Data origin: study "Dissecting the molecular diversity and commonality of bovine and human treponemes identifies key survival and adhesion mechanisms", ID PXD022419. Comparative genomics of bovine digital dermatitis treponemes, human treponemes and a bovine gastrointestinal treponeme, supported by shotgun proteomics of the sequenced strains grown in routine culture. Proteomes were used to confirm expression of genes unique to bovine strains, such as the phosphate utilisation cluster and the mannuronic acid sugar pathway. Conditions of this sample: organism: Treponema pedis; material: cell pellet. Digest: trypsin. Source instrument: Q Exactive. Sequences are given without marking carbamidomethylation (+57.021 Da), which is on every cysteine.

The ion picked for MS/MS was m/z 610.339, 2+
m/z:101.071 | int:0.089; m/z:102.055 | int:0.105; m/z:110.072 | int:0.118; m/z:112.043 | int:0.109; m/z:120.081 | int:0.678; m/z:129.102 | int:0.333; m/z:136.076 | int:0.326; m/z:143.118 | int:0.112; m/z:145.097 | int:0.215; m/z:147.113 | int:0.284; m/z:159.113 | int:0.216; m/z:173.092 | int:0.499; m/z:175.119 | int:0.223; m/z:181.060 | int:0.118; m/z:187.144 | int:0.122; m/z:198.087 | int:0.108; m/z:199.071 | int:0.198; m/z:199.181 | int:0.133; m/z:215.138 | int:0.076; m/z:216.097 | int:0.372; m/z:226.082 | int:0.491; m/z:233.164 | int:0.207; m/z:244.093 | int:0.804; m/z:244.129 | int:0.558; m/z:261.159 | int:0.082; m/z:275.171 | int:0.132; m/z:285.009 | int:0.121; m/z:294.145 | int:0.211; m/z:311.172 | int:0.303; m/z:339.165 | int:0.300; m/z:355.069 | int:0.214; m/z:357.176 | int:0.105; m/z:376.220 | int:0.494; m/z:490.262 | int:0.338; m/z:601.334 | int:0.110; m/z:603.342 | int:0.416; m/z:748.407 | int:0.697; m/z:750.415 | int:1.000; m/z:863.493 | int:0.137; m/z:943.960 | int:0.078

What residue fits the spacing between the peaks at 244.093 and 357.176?
With a residue mass of 113.084, leucine or isoleucine (L/I) matches the gap of 113.083.

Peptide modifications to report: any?
No, none to report.

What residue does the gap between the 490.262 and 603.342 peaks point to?
The gap comes to 113.080. The residue that fits is leucine or isoleucine (L/I), residue mass 113.084.

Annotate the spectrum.
y1 +K	147.113
y3 +GA	275.171
y4 +T	376.220
y5 +N	490.262
y6 +L	603.342
y7 +F	750.415
y8 +L	863.493
b2 +EN	244.093
b3 +L	357.176
y1-H2O	129.102
b2-H2O	226.082
b3-H2O	339.165
a1	102.055
a2	216.097
parent-H2O^2	601.334
internal-LF-CO	233.164
internal-LF	261.159
immonium F	120.081

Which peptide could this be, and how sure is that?
ENLLFLNTGAK
Posterior probability: 0.99
Also possible: none close

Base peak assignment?
m/z 750.415 is identified as y7, representing the last 7 residues (FLNTGAK), charge 1+.

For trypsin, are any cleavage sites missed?
Missed sites: 0.

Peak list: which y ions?
y1, y3, y4, y5, y6, y7 and y8.

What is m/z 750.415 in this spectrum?
m/z 750.415 is due to y7, that is, the last 7 residues (FLNTGAK), charge 1+.